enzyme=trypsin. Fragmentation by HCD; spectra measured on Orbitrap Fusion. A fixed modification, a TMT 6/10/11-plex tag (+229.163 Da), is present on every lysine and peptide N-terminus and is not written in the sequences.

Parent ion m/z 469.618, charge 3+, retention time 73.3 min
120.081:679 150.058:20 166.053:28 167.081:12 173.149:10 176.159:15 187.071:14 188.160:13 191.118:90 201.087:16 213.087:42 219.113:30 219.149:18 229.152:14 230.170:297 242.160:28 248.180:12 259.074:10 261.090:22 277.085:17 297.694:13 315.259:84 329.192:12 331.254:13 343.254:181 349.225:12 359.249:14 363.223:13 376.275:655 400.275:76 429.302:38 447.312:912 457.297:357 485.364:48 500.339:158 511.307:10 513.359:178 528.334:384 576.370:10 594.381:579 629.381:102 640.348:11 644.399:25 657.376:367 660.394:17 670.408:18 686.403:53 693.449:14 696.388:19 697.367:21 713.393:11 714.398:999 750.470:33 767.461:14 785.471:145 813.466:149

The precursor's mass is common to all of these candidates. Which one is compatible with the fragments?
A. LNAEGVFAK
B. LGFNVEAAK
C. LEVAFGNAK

(A)
Count of matched b and y ions: 12 for A, 4 for B and 3 for C.

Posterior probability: 99%
Matched peaks: 120.081 -> immonium F | 187.071 -> internal EG | 191.118 -> internal FA-28 | 201.087 -> internal AE | 219.113 -> internal FA | 230.170 -> whole tag | 297.694 -> y3^2 | 315.259 -> a1 | 343.254 -> b1 | 359.249 -> y1-17 | 376.275 -> y1 | 429.302 -> a2 | 447.312 -> y2 | 457.297 -> b2 | 500.339 -> a3 | 511.307 -> b3-17 | 528.334 -> b3 | 576.370 -> y3-18 | 594.381 -> y3 | 629.381 -> a4 | 640.348 -> b4-17 | 657.376 -> b4 | 686.403 -> a5 | 693.449 -> y4 | 696.388 -> b5-18 | 697.367 -> b5-17 | 714.398 -> b5 | 750.470 -> y5 | 785.471 -> a6 | 813.466 -> b6